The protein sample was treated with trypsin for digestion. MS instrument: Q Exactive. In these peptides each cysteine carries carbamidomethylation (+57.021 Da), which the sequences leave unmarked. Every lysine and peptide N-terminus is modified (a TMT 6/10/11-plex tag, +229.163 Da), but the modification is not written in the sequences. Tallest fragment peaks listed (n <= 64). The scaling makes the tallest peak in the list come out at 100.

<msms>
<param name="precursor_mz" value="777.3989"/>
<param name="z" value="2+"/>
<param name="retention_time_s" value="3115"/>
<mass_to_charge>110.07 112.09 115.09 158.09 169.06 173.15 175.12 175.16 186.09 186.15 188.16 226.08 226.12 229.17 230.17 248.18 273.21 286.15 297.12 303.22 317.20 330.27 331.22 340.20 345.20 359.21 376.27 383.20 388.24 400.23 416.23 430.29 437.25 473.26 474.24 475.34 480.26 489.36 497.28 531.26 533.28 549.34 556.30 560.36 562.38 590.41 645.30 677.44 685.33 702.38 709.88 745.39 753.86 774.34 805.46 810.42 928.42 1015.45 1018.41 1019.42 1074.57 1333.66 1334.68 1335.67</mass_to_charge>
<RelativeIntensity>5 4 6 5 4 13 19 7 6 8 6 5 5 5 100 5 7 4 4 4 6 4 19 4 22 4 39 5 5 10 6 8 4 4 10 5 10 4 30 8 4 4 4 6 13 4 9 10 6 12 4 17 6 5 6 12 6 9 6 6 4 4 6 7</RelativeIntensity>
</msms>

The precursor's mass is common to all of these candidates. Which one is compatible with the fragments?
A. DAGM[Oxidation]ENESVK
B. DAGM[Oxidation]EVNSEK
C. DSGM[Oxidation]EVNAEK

Choice A, DAGM[Oxidation]ENESVK.

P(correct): 99%
Peak identities: 230.17 = tag ion; 317.20 = a1; 345.20 = b1; 376.27 = y1; 388.24 = a2; 416.23 = b2; 473.26 = b3; 475.34 = y2; 556.30 = b4-CH4SO; 562.38 = y3; 685.33 = b5-CH4SO; 745.39 = parent-CH4SO++; 805.46 = y5; 928.42 = b7-CH4SO; 1015.45 = b8-CH4SO; 1074.57 = y8-CH4SO